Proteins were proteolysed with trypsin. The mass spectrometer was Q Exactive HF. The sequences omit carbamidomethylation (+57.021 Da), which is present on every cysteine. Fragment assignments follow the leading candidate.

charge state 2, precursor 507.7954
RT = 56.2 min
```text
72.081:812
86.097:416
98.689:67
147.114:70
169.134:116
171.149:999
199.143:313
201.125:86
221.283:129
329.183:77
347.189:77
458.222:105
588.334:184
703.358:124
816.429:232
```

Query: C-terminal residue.
Lysine, symbol K.

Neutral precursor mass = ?
Mass (neutral) 1013.576 Da, computed as (m/z − 1.00728) × 2.

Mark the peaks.
72.081  imm(V)
86.097  imm(L/I)
147.114  y1
171.149  a2
199.143  b2
201.125  y2-17
329.183  y3-18
347.189  y3
458.222  y4-17
588.334  y5
703.358  y6

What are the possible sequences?
VVLDLQEAK (0.99)

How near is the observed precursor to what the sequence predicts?
Calc. m/z 507.7951, error +0.5 ppm.

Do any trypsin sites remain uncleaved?
Zero missed sites.

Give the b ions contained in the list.
b2.